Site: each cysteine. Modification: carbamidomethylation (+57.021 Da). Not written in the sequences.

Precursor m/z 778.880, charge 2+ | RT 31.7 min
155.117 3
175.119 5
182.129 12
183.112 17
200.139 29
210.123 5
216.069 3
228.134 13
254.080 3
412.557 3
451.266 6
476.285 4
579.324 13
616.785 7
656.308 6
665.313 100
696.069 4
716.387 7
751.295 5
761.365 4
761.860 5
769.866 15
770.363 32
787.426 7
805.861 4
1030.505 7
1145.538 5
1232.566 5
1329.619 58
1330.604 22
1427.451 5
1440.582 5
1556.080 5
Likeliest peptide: QVPSDQDAHQYLR
How sure: very high
Molecular formula: C66H101N21O23
Intensity explained: 76%
Cleavages seen: 9 of 12
Species: Homo sapiens
Measured neutral mass: 1555.745 Da
Order taken from the database: Q1-V2, Q6-D7, Y11-L12
Peak assignments:
| m/z | ion |
|---|---|
| 175.119 | y1 +R |
| 451.266 | y3 +YL |
| 579.324 | y4 +Q |
| 716.387 | y5 +H |
| 787.426 | y6 +A |
| 1030.505 | y8 +QD |
| 1145.538 | y9 +D |
| 1232.566 | y10 +S |
| 616.785 | y10++ |
| 1329.619 | y11 +P |
| 665.313 | y11++ |
| 228.134 | b2 +QV |
| 656.308 | y11-H2O++ |
| 210.123 | b2-H2O |
| 200.139 | a2 |
| 769.866 | p-H2O++ |
| 770.363 | p-NH3++ |

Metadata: Sample origin: Homo sapiens. Peptides were fragmented with HCD.